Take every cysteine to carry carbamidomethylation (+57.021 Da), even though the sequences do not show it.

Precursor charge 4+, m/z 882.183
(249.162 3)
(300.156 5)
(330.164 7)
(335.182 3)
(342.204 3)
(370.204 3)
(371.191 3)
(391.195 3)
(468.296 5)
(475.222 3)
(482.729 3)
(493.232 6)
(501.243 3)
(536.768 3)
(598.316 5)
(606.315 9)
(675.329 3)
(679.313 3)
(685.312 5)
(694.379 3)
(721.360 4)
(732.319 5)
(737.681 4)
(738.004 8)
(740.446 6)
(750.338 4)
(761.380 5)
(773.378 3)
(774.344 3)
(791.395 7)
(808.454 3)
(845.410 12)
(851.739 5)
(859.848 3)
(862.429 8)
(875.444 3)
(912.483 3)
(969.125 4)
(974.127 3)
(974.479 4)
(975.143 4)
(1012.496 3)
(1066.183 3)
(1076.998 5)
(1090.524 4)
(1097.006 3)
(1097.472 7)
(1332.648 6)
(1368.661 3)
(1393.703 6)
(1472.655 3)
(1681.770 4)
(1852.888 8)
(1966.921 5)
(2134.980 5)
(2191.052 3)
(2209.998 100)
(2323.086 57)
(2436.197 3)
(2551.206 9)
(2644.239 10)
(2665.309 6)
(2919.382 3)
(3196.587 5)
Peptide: IDTYLNAALDLLGGEDGLCQYKCSDGSKPVPR
Probability correct: 0.99
Mods: only the fixed ones
Intensity explained: 69%
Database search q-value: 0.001
Order not fixed by the main ion series: I1-T3, N6-A7, G14-E15, D16-L18, Y21-D25, G26-K28, P29-R32
Explained peaks: 468.296 [y4], 740.446 [y7], 1393.703 [y12], 761.380 [y13++], 1681.770 [y14], 1966.921 [y17], 1076.998 [y19++], 2209.998 [y20], 2323.086 [y21], 2436.197 [y22], 2551.206 [y23], 1332.648 [y24++], 974.127 [y27+++], 3196.587 [y29], 1066.183 [y29+++], 330.164 [b3], 493.232 [b4], 606.315 [b5], 791.395 [b7], 862.429 [b8], 1090.524 [b10], 2134.980 [y19-H2O], 1097.006 [y20-NH3++], 475.222 [b4-H2O], 773.378 [b7-H2O], 845.410 [b8-NH3], 300.156 [int ALD], 342.204 [int LDL], 371.191 [int AALD], 391.195 [int YLN]

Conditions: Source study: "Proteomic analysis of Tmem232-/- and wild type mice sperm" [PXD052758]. Organism of origin: Mus musculus. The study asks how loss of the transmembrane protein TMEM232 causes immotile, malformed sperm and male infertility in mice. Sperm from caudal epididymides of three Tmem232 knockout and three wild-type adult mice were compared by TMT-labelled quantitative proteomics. Recorded for this sample: material: sperm from caudal epididymis; time: 8 weeks old; multiplexed genotypes: Tmem232 knockout and wild type. The protease here was trypsin. Tandem mass spectra were obtained on timsTOF Pro. Processing: isotope clusters collapsed and converted to charge 1; other peaks left as measured.